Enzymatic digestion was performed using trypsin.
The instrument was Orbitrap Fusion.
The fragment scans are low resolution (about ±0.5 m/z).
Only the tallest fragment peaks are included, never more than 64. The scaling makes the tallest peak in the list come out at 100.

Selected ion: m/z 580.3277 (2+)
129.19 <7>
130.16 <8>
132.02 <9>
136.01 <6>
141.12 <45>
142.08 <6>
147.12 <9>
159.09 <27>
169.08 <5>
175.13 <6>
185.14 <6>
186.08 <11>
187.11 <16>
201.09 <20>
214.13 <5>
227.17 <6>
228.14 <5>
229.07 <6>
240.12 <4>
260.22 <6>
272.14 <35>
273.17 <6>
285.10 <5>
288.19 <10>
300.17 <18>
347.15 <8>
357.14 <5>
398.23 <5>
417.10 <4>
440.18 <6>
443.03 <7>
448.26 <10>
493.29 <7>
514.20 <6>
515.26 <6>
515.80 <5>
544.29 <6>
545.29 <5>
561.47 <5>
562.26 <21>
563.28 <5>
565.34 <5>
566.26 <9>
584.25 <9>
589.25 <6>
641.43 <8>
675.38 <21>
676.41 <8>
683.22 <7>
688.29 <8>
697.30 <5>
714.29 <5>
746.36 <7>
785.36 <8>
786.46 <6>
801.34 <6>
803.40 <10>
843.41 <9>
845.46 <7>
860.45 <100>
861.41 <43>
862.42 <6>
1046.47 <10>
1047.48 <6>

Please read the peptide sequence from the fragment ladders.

The precursor ion at m/z 580.3277 carries charge 2+, so its neutral mass is 1158.641 Da.

From a start of water plus a proton (19.018), the y ions read from the C-terminal end:
y1 147.12: +128.10 = K/Q
y2 260.22: +113.10 = L/I
y3 347.15: +86.93 = S
y4 448.26: +101.11 = T
y5 562.26: +114.00 = N
y6 675.38: +113.12 = L/I
y7 803.40: +128.02 = K/Q
y8 860.45: +57.05 = G
y9 1046.47: +186.02 = W
End of the y ladder to MH+: 113.18 = L/I

b series read N-terminus first; origin at a proton (1.007):
b2 300.17: +299.16 = a gap, perhaps L/I + W
b3 357.14: +56.97 = G

Record: peptide LWGQLNTSIK, matched; mass 1158.640 Da, calculated. The steps do not tell L from I or K from Q, so the letters chosen there are not shown by the ladders.

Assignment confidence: almost certain, 99%
Peaks accounted for:
ion	m/z
y1+	147.12
Imm-W	159.09
y2+	260.22
a2+	272.14
b2+	300.17
y3+	347.15
b3+	357.14
y4+	448.26
y5-H2O+	544.29
y5+	562.26
y5+ isotope	563.28
y6+	675.38
y6+ isotope	676.41
y7+	803.40
y8-NH3+	843.41
y8+	860.45
y8+ isotope	861.41
y9+	1046.47
y9+ isotope	1047.48